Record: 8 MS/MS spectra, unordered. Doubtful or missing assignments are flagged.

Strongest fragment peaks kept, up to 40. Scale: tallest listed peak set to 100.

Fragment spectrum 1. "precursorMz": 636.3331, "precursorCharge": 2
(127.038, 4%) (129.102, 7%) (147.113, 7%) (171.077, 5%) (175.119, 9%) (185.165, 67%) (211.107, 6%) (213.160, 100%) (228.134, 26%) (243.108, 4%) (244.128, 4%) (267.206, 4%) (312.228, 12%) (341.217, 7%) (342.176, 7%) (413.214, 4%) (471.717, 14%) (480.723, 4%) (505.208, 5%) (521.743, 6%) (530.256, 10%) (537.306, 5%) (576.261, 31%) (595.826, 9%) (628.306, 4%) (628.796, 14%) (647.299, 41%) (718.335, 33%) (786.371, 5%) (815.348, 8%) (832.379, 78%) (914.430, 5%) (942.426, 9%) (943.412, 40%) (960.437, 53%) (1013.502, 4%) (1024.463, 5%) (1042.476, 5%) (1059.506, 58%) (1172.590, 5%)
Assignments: y1 +K = 147.113 | y5 = 576.261 | y6 +A = 647.299 | y7 +A = 718.335 | y8 +N = 832.379 | y9 +Q = 960.437 | y9 2+ = 480.723 | y10 +V = 1059.506 | y10 2+ = 530.256 | y11 +L = 1172.590 | b2 +VL = 213.160 | b3 +V = 312.228 | y1-H2O = 129.102 | y8-NH3 = 815.348 | y9-H2O = 942.426 | y9-NH3 = 943.412 | y9-H2O 2+ = 471.717 | y10-NH3 = 1042.476 | y10-NH3 2+ = 521.743 | b5-NH3 = 537.306 | a2 = 185.165 | int(VQ) = 228.134 | int(QN) = 243.108 | int(LVQ) = 341.217 | int(VQN) = 342.176 | int(VQNA) = 413.214
Putative peptide: VLVQNAAGS(fo)QEK [0.85] / something unlisted [0.15]
Formula: C53H90N16O20 | Monoisotopic mass: 1270.6517 Da | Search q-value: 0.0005

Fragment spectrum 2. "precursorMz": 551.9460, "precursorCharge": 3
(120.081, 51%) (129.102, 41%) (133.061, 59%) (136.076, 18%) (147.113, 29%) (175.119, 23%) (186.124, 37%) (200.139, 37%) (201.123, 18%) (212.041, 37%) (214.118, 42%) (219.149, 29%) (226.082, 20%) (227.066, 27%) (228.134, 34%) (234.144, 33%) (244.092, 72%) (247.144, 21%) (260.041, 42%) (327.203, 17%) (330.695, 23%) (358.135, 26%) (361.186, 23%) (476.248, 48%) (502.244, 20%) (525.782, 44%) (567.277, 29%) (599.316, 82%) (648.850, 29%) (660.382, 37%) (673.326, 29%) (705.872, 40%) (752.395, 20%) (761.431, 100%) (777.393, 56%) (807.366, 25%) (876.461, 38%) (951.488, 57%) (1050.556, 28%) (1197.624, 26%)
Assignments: y1 +K = 147.113 | y2 +S = 234.144 | y5 +GFE = 567.277 | y6 +K(cam) = 752.395 | y8 +AQ = 951.488 | y8 2+ = 476.248 | y9 +V = 1050.556 | y9 2+ = 525.782 | y10 +F = 1197.624 | y10 2+ = 599.316 | y11 2+ +V = 648.850 | y12 2+ +N = 705.872 | b2 +DQ = 244.092 | b3 +N = 358.135 | y1-H2O = 129.102 | b2-H2O = 226.082 | b2-NH3 = 227.066 | int(NV-CO) = 186.124 | int(NV) = 214.118 | int(VF-CO) = 219.149 | int(VF) = 247.144 | int(NVF) = 361.186 | F immonium = 120.081
Putative peptide: DQNVFVAQK(cam)GFESK [0.70] / something unlisted [0.30]

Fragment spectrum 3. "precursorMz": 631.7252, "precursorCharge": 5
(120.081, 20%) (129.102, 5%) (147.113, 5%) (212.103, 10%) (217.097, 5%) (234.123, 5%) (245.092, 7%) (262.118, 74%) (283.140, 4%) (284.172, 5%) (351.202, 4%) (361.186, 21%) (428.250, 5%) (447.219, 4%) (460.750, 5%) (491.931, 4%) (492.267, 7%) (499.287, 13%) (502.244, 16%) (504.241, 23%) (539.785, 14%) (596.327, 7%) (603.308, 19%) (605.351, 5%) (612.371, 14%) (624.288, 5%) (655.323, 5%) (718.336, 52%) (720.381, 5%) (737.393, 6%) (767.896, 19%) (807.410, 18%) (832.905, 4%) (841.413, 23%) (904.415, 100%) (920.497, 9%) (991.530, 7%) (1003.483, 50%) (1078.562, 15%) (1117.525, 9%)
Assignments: none made
Putative peptide: not identified

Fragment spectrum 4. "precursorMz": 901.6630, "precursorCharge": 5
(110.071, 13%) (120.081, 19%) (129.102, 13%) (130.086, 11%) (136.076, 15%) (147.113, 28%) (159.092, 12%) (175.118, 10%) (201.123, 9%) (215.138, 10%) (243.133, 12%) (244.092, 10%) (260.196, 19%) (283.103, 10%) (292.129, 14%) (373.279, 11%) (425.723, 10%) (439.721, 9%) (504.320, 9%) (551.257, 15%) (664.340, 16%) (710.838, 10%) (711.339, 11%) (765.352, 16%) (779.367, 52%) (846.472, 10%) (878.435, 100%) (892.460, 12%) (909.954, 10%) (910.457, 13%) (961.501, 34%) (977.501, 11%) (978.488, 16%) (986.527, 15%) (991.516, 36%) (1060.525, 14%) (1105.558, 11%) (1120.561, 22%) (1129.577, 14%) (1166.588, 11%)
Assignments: y1 +R = 175.118 | y5 = 664.340 | y6 +D = 779.367 | y7 +V = 878.435 | y7 2+ = 439.721 | y8 +L = 991.516 | b8 = 978.488 | H immonium = 110.071 | F immonium = 120.081 | W immonium = 159.092
Putative peptide: NLLEMTFEC(cam)QNLGKLTTVQIGHDNSGLLAKWLVDC(cam)VMVR at M+1 [0.55] / something unlisted [0.45]

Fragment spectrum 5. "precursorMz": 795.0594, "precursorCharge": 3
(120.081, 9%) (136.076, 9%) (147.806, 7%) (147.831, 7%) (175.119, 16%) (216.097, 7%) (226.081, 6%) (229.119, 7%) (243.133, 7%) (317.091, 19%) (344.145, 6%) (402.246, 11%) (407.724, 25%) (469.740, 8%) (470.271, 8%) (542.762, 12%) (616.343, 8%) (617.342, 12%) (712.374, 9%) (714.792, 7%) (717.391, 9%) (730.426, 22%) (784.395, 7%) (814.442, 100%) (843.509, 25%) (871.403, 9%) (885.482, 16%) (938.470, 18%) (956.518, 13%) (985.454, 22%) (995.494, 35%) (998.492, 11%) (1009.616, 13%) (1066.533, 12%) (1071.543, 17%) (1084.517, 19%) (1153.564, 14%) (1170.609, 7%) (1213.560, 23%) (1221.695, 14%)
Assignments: y1 +R = 175.119 | y3 +LN = 402.246 | y5 +VD = 616.343 | y6 +T = 717.391 | y7 +P = 814.442 | y7 2+ = 407.724 | y8 +A = 885.482 | y9 +A = 956.518 | y10 +D = 1071.543 | y11 +V = 1170.609 | b2 +(fo)-C(cam)Q = 317.091 | b7 = 871.403 | b8 +N = 985.454 | b9 +V = 1084.517 | b9 2+ = 542.762 | b10 +E = 1213.560 | int(VE) = 229.119 | int(EVD) = 344.145
Putative peptide: (fo)-C(cam)QLGDRLNVEVDAAPTVDLNR [0.85] / something unlisted [0.15]
Formula: C98H163N31O36S | Monoisotopic mass: 2382.1598 Da | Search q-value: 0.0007

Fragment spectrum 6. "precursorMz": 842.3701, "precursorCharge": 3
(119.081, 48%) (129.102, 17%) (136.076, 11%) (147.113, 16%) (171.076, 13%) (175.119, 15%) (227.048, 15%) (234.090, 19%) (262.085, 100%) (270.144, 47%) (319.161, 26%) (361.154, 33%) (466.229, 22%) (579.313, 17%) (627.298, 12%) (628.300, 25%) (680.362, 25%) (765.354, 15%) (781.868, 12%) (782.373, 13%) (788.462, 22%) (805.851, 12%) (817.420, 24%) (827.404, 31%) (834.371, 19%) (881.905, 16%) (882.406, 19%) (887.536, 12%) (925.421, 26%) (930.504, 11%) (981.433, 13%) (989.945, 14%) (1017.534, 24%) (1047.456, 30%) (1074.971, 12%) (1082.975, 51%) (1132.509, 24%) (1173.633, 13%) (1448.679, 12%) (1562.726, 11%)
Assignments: y1 +K = 147.113 | y3 +GD = 319.161 | y4 +F = 466.229 | y5 +L = 579.313 | y6 +T = 680.362 | y7 +H = 817.420 | y8 +L = 930.504 | y9 +S = 1017.534 | y10 +K(fo) = 1173.633 | y12 +C(cam)D = 1448.679 | y13 +N = 1562.726 | y13 2+ = 781.868 | y15 2+ +AE = 881.905 | y16 2+ +S = 925.421 | y17 2+ +E = 989.945 | y18 2+ +D = 1047.456 | y19 2+ +A = 1082.975 | y20 2+ +V = 1132.509 | b2 +TC(cam) = 262.085 | b3 +V = 361.154 | y1-H2O = 129.102 | y17-NH3 2+ = 981.433 | a2 = 234.090 | y13 2+ isotope = 782.373 | y15 2+ isotope = 882.406
Putative peptide: TC(cam)VADESAENC(cam)DK(fo)SLHTLFGDK [0.85] / something unlisted [0.15]
Formula: C103H161N29O41S2 | Monoisotopic mass: 2524.0846 Da | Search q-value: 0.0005

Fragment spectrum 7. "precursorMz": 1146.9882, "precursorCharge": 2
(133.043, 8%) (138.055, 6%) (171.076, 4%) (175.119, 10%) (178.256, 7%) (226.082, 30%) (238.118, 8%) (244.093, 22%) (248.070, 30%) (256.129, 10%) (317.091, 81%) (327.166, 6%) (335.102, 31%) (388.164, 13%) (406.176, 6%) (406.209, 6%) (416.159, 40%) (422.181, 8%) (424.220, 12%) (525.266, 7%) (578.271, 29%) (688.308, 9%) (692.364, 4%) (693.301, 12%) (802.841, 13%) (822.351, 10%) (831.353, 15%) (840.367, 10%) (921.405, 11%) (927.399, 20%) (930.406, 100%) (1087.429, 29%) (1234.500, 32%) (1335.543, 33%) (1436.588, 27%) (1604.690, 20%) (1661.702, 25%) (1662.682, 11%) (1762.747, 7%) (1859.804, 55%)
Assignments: y1 +R = 175.119 | y3 +SC(cam) = 422.181 | y4 +K(fo) = 578.271 | y5 +D = 693.301 | y6 +F = 840.367 | y7 +S = 927.399 | y8 +C(cam) = 1087.429 | y9 +F = 1234.500 | y10 +T = 1335.543 | y11 +T = 1436.588 | y13 +PA = 1604.690 | y13 2+ = 802.841 | y14 +G = 1661.702 | y14 2+ = 831.353 | y15 +T = 1762.747 | y16 +P = 1859.804 | y16 2+ = 930.406 | b2 +SC(cam) = 248.070 | b3 +S = 335.102 | y6-H2O = 822.351 | y16-H2O 2+ = 921.405 | b3-H2O = 317.091 | b4-H2O = 416.159 | int(PTG-H2O) = 238.118 | int(PTG) = 256.129 | int(TGPA) = 327.166 | int(PTGPA) = 424.220 | int(PTGPAT) = 525.266 | C(cam) immonium = 133.043
Putative peptide: SC(cam)SVPTGPATTFC(cam)SFDK(fo)SC(cam)R [0.85] / SC(cam)SVPTGPATTFC(cam)SFDKS(fo)C(cam)R [0.05]
These differ only in where the modification sits.
Formula: C94H145N27O34S3 | Monoisotopic mass: 2291.9609 Da | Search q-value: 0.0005

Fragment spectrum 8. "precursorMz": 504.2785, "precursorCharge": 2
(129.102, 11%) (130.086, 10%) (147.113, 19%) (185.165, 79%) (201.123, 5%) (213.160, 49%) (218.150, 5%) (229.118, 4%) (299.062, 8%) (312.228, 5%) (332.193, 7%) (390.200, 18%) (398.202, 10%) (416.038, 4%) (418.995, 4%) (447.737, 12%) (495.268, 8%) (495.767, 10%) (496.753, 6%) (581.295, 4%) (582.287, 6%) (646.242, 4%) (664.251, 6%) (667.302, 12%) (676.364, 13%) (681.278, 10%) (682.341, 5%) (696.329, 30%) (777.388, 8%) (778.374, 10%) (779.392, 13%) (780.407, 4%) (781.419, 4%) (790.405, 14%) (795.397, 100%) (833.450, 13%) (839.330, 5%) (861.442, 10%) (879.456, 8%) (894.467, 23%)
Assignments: y1 +K = 147.113 | y2 +A = 218.150 | y3 +N = 332.193 | y5 +ID(na) = 582.287 | y6 +N = 696.329 | y7 +V = 795.397 | y7 2+ = 398.202 | y8 +V = 894.467 | y8 2+ = 447.737 | b2 +LV = 213.160 | b3 +V = 312.228 | b6 +NID(na) = 676.364 | b7 +N = 790.405 | b8 +A = 861.442 | y1-H2O = 129.102 | y1-NH3 = 130.086 | y2-NH3 = 201.123 | y7-H2O = 777.388 | y7-NH3 = 778.374 | a2 = 185.165 | a8 = 833.450 | prec-H2O 2+ = 495.268 | prec-NH3 2+ = 495.767
Putative peptide: LVVNIDNAK, carrying a sodium ion in place of a proton (+21.982 Da) at an undetermined site [0.90]

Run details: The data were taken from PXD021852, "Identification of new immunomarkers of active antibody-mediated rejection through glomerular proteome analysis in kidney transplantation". Biological source: Homo sapiens. The digestion used trypsin. Acquired on Orbitrap Fusion Lumos.